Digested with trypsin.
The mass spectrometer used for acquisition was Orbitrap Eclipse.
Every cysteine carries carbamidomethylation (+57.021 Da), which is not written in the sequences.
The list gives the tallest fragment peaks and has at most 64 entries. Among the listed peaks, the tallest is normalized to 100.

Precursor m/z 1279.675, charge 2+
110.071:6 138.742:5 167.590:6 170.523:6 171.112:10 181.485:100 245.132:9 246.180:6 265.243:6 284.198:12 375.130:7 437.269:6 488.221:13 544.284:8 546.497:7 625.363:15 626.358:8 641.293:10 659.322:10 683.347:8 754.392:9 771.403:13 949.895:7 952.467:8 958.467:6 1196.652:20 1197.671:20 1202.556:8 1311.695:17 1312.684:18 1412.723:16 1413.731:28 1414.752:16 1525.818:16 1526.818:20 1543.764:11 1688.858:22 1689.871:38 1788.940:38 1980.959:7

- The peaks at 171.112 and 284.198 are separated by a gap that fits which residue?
  The spacing of 113.086 matches leucine or isoleucine (L/I), whose residue mass is 113.084.

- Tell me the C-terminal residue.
  That is lysine (K).

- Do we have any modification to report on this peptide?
  Yes. To be listed: deamidation on N12.

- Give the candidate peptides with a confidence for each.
  AVLMENIVYLTN(+0.98)SLELEHIEVK
P(correct): 98%

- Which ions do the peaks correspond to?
  y_2: 246.180
y_5: 625.363
y_10: 1196.652
y_11: 1311.695
y_12: 1412.723
y_13: 1525.818
y_14: 1688.858
b_2: 171.112
b_3: 284.198
b_5: 544.284
b_7: 771.403
b_6-17: 641.293
b_7-17: 754.392
internal-MEN: 375.130
H immonium: 110.071
y_13 M+1: 1526.818
y_14 M+1: 1689.871